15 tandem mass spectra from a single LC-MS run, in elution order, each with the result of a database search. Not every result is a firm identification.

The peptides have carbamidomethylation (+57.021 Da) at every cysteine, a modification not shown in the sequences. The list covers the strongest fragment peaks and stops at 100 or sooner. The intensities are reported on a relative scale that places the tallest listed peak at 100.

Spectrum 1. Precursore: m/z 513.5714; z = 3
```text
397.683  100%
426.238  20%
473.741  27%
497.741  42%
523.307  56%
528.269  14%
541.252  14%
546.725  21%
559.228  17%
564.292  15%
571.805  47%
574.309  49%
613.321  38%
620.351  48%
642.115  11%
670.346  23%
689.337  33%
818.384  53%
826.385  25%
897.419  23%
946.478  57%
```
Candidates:
1) TNT[Phospho]PVKEDWNVR (confidence 0.99)
Modified residues: phosphorylation on T3; Precursor neutral mass: 1537.692 Da
Fragment annotation: 574.309 is y4; 689.337 is y5; 818.384 is y6; 946.478 is y7; 473.741 is y7 2+; 571.805 is y9 2+; 613.321 is y10-H3PO4 2+; 670.346 is y11-H3PO4 2+

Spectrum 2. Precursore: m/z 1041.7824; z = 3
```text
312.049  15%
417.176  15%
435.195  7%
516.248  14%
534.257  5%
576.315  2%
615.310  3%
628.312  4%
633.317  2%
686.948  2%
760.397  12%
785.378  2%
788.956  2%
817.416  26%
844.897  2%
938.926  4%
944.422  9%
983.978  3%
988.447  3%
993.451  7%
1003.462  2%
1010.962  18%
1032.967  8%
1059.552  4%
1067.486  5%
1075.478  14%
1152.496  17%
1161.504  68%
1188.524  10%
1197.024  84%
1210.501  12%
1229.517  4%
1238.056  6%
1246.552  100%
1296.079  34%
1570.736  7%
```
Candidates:
1) ADFTVVAGDEGSSTTGGSS[Phospho]EENKGPSGSAVSR (confidence 0.35)
2) ADFTVVAGDEGSSTTGGS[Phospho]SEENKGPSGSAVSR (confidence 0.30)
3) ADFTVVAGDEGSSTT[Phospho]GGSSEENKGPSGSAVSR (confidence 0.20)
Precursor neutral mass: 3122.325 Da
Fragment annotation (first sequence): 576.315 is y6; 760.397 is y8; 817.416 is y9; 1059.552 is y11; 944.422 is y19 2+; 1210.501 is y25 2+; 435.195 is b4; 534.257 is b5; 633.317 is b6; 844.897 is y18-H3PO4 2+; 938.926 is y20-H3PO4 2+; 1010.962 is y22-H3PO4 2+; 1075.478 is y23-H3PO4 2+; 1161.504 is y25-H3PO4 2+; 1197.024 is y26-H3PO4 2+; 1246.552 is y27-H3PO4 2+; 1296.079 is y28-H3PO4 2+; 417.176 is b4-H2O; 516.248 is b5-H2O; 615.310 is b6-H2O

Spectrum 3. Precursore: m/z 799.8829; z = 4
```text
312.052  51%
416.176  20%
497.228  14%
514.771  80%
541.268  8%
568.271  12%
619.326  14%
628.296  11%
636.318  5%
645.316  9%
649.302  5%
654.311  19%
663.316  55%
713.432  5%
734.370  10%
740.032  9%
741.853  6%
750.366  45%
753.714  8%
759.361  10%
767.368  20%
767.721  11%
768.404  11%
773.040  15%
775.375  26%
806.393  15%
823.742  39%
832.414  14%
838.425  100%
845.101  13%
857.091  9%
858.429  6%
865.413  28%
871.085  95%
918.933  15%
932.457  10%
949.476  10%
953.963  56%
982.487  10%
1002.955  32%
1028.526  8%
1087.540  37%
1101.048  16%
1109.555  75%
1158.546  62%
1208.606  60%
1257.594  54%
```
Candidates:
1) GTQEVAPPTPLTPTSHTANTS[Phospho]PRPVSGMER (confidence 0.50)
2) GTQEVAPPTPLTPTS[Phospho]HTANTSPRPVSGMER (confidence 0.15)
3) GTQEVAPPTPLTPTSHT[Phospho]ANTSPRPVSGMER (confidence 0.10)
4) GTQEVAPPTPLTPT[Phospho]SHTANTSPRPVSGMER (confidence 0.05)
Precursor neutral mass: 3195.502 Da
Fragment annotation (first sequence): 775.375 is y7; 1028.526 is y9; 514.771 is y9 2+; 1002.955 is y18 2+; 1158.546 is y21 2+; 806.393 is y22 3+; 1257.594 is y23 2+; 871.085 is y24 3+; 416.176 is b4; 858.429 is b17 2+; 953.963 is y18-H3PO4 2+; 1109.555 is y21-H3PO4 2+; 1208.606 is y23-H3PO4 2+; 497.228 is b5-H2O; 568.271 is b6-H2O

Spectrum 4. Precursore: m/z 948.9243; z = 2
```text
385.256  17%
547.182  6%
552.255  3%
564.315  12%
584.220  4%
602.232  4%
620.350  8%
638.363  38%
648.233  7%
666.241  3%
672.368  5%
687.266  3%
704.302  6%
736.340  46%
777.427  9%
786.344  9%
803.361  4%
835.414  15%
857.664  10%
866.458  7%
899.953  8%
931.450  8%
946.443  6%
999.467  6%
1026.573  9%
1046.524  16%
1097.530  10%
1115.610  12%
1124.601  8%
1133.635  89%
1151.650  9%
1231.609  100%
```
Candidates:
1) SM[Oxidation]GTGDTPGLEVPSS[Phospho]PLR (confidence 0.80)
2) SM[Oxidation]GTGDTPGLEVPS[Phospho]SPLR (confidence 0.05)
Precursor neutral mass: 1895.834 Da
Fragment annotation (first sequence): 385.256 is y3; 552.255 is y4; 736.340 is y6; 835.414 is y7; 1231.609 is y11; 666.241 is b7; 638.363 is y6-H3PO4; 946.443 is y8-H2O; 1133.635 is y11-H3PO4; 547.182 is b6-H2O; 648.233 is b7-H2O

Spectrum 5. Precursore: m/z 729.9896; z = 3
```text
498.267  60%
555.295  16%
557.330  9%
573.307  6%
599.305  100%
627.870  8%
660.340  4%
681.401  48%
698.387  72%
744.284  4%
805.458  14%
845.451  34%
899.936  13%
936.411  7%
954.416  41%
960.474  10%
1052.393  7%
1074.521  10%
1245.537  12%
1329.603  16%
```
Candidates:
1) YQPLASTAS[Phospho]DNDFVTPEPR (confidence 0.80)
2) YQPLAST[Phospho]ASDNDFVTPEPR (confidence 0.15)
3) YQPLAS[Phospho]TASDNDFVTPEPR (confidence 0.05)
Precursor neutral mass: 2186.947 Da
Fragment annotation (first sequence): 498.267 is y4; 599.305 is y5; 698.387 is y6; 845.451 is y7; 960.474 is y8; 1074.521 is y9; 573.307 is b5; 660.340 is b6; 1329.603 is y12-H3PO4; 899.936 is y17-H3PO4 2+; 555.295 is b5-H2O; 1245.537 is b12-H3PO4

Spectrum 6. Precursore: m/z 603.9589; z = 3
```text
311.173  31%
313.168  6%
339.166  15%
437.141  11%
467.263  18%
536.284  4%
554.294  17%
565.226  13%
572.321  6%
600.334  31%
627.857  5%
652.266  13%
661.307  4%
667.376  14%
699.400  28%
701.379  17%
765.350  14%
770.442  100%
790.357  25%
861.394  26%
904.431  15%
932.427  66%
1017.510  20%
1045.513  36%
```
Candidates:
1) RPMEFEAALLSPGS[Phospho]PK (confidence 0.85)
2) RPMEFEAALLS[Phospho]PGSPK (confidence 0.05)
Modified residues: phosphorylation on S14; Precursor neutral mass: 1808.855 Da
Fragment annotation (first sequence): 652.266 is y6; 765.350 is y7; 661.307 is b5; 790.357 is b6; 861.394 is b7; 932.427 is b8; 1045.513 is b9; 467.263 is y5-H3PO4; 554.294 is y6-H3PO4; 667.376 is y7-H3PO4; 904.431 is a8; 1017.510 is a9

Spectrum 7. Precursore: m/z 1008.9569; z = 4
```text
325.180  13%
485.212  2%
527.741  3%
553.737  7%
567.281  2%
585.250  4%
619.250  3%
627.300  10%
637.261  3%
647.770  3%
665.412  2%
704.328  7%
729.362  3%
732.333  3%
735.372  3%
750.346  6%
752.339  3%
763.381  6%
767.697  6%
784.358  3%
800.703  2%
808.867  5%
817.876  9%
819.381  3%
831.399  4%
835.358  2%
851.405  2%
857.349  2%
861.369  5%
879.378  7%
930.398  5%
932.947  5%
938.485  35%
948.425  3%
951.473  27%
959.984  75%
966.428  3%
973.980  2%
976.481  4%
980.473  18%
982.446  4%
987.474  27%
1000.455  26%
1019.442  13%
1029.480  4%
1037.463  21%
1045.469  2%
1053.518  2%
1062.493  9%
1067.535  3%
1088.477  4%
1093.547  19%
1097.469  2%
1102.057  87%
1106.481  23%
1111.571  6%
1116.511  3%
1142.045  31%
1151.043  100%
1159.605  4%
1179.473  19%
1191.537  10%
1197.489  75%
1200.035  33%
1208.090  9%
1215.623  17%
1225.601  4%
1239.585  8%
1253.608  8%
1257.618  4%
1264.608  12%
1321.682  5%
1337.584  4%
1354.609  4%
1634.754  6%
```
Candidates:
1) EGPTDHLESACPLNLPLQNNHTAADMYLS[Phospho]PVRS[Phospho]PK (confidence 0.85)
2) EGPTDHLESACPLNLPLQNNHTAADMY[Phospho]LSPVRS[Phospho]PK (confidence 0.05)
Modified residues: phosphorylation on S29 and phosphorylation on S33; Precursor neutral mass: 4031.798 Da
Fragment annotation (first sequence): 763.381 is y6; 930.398 is y7; 1337.584 is y10; 1200.035 is y20 2+; 637.261 is b6; 750.346 is b7; 879.378 is b8; 966.428 is b9; 1037.463 is b10; 1197.489 is b11; 647.770 is b12 2+; 704.328 is b13 2+; 1634.754 is b15; 817.876 is b15 2+; 665.412 is y6-H3PO4; 1239.585 is y10-H3PO4; 1354.609 is y11-H3PO4; 1151.043 is y20-H3PO4 2+; 1191.537 is y20-NH3 2+; 1264.608 is y22-H3PO4 2+; 619.250 is b6-H2O; 732.333 is b7-H2O; 861.369 is b8-H2O; 948.425 is b9-H2O; 1019.442 is b10-H2O; 1179.473 is b11-H2O; 752.339 is b14-H2O 2+; 808.867 is b15-H2O 2+

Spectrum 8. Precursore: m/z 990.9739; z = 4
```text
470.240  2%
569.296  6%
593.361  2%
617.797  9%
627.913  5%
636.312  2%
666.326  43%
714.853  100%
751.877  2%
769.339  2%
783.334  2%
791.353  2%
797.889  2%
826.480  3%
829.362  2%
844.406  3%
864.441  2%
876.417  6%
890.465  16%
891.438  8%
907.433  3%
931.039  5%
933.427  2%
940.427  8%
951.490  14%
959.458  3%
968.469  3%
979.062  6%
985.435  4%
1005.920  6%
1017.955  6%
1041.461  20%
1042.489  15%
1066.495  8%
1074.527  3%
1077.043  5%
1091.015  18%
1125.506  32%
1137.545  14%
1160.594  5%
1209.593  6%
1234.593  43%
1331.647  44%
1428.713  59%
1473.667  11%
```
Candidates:
1) SLS[Phospho]PILPGRHS[Phospho]PAPPPDPGFPAPSPPPADSPSEGFSLK (confidence 0.75)
2) S[Phospho]LSPILPGRHS[Phospho]PAPPPDPGFPAPSPPPADSPSEGFSLK (confidence 0.15)
Precursor neutral mass: 3959.866 Da
Fragment annotation (first sequence): 864.441 is y8; 951.490 is y9; 1066.495 is y10; 1137.545 is y11; 1234.593 is y12; 617.797 is y12 2+; 1331.647 is y13; 666.326 is y13 2+; 1428.713 is y14; 714.853 is y14 2+; 1473.667 is b13; 940.427 is b17 2+; 1091.015 is b20 2+; 797.889 is y16-H2O 2+; 593.361 is b6-H3PO4; 891.438 is b17-H3PO4 2+; 968.469 is b19-H3PO4 2+; 470.240 is int(PGFPA)

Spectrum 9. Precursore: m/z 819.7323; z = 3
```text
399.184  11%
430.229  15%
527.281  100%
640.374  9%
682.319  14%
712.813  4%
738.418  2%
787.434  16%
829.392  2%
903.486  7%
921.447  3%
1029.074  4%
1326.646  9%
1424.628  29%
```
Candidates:
1) GEILLEEEKS[Phospho]TDFVFIPPEGK (confidence 0.60)
2) GEILLEEEKST[Phospho]DFVFIPPEGK (confidence 0.30)
Precursor neutral mass: 2456.175 Da
Fragment annotation (first sequence): 430.229 is y4; 527.281 is y5; 640.374 is y6; 787.434 is y7; 1424.628 is b12; 712.813 is b12 2+; 1326.646 is b12-H3PO4

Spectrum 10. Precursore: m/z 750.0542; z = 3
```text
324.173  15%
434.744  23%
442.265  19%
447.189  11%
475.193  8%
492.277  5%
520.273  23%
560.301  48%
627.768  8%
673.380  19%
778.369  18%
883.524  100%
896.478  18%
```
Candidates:
1) EEPPEPVPS[Phospho]PIIPILPSTAGK (confidence 0.60)
Precursor neutral mass: 2247.141 Da
Fragment annotation: 560.301 is y6; 673.380 is y7; 883.524 is y9; 442.265 is y9 2+; 778.369 is b7; 475.193 is int(PS[Phospho]PI); 520.273 is int(PPEPV)

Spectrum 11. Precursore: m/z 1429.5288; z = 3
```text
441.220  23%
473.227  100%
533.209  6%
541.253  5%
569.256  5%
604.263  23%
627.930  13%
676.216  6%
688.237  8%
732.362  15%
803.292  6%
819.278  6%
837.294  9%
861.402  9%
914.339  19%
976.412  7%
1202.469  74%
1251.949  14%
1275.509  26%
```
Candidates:
1) FSEMMNNMGGDEDVDLPEVDGADDDSQDS[Phospho]DDEKMPDLE (confidence 0.45)
2) FSEMMNNMGGDEDVDLPEVDGADDDS[Phospho]QDSDDEKMPDLE (confidence 0.15)
Precursor neutral mass: 4285.565 Da
Fragment annotation (first sequence): 473.227 is y4; 604.263 is y5; 732.362 is y6; 861.402 is y7; 976.412 is y8; 1275.509 is y11-H3PO4; 1202.469 is y22-H3PO4 2+; 837.294 is b7-NH3; 569.256 is int(PEVDGA)

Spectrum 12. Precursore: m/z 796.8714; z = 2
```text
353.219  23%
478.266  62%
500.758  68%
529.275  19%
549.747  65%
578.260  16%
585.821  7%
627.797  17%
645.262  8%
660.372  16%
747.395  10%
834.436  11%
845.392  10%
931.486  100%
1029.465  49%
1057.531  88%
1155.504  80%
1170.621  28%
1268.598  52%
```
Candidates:
1) LLLGS[Phospho]PSSLS[Phospho]PFSK (confidence 0.98)
Modified residues: phosphorylation on S5 and phosphorylation on S10; Precursor neutral mass: 1591.728 Da
Fragment annotation: 478.266 is y4; 645.262 is y5; 845.392 is y7; 1029.465 is y9; 660.372 is y6-H3PO4; 747.395 is y7-H3PO4; 834.436 is y8-H3PO4; 931.486 is y9-H3PO4; 549.747 is y10-H3PO4 2+; 1155.504 is y11-H3PO4; 578.260 is y11-H3PO4 2+; 1268.598 is y12-H3PO4

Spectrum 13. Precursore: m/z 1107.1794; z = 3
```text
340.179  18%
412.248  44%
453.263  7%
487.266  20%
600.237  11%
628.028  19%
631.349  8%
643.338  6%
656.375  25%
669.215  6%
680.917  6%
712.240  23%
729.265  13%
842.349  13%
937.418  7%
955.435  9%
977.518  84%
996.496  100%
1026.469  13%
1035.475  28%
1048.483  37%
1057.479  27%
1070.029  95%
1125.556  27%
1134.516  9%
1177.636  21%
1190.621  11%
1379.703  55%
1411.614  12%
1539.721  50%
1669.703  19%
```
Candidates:
1) AS[Phospho]TDNEELLQFPLELCSDSLPSHPFPPAK (confidence 0.55)
2) AST[Phospho]DNEELLQFPLELCSDSLPSHPFPPAK (confidence 0.35)
Precursor neutral mass: 3318.516 Da
Fragment annotation (first sequence): 656.375 is y6; 977.518 is y9; 1177.636 is y11; 1379.703 is y13; 1539.721 is y14; 996.496 is y18 2+; 1070.029 is y19 2+; 1125.556 is y20-NH3 2+; 729.265 is b7-H3PO4; 842.349 is b8-H3PO4; 955.435 is b9-H3PO4

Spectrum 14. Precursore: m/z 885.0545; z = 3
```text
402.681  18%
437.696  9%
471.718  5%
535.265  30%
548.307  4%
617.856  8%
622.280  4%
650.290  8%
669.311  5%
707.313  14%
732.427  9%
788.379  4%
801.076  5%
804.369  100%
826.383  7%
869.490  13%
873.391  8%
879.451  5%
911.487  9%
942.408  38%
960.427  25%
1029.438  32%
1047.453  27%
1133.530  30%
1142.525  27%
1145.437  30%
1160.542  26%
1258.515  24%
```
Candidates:
1) SESGGLGVSMVEYVLSSS[Phospho]PGDSCLR (confidence 0.85)
2) SESGGLGVSMVEYVLSS[Phospho]SPGDSCLR (confidence 0.05)
Modified residues: phosphorylation on S18; Precursor neutral mass: 2652.142 Da
Fragment annotation (first sequence): 535.265 is y4; 650.290 is y5; 707.313 is y6; 804.369 is y7; 402.681 is y7 2+; 1145.437 is y10; 1258.515 is y11; 1133.530 is b12; 873.391 is y8-H3PO4; 960.427 is y9-H3PO4; 1047.453 is y10-H3PO4; 1160.542 is y11-H3PO4; 669.311 is b8-H2O

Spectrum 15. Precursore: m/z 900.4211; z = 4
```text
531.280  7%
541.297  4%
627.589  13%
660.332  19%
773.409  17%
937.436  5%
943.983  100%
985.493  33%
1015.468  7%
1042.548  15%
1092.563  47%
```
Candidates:
1) YFDDEFTAQSITIT[Phospho]PPDRYDSLGLLELDQR (confidence 0.55)
Precursor neutral mass: 3597.655 Da
Fragment annotation: 531.280 is y4; 660.332 is y5; 773.409 is y6; 943.983 is y16 2+; 985.493 is y17-H3PO4 2+; 1092.563 is y19-H3PO4 2+

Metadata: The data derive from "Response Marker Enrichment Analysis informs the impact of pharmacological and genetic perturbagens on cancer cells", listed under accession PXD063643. organism=Homo sapiens. The sample: strain: P31/FUJ; material: acute myeloid leukaemia cell line cells; health: acute myeloid leukaemia; treatment: cytarabine; dose: 2 µM; time: 6 h; extract: phosphopeptide enrichment (TiO2). Digestion of the proteins employed trypsin. Data were collected on Q Exactive.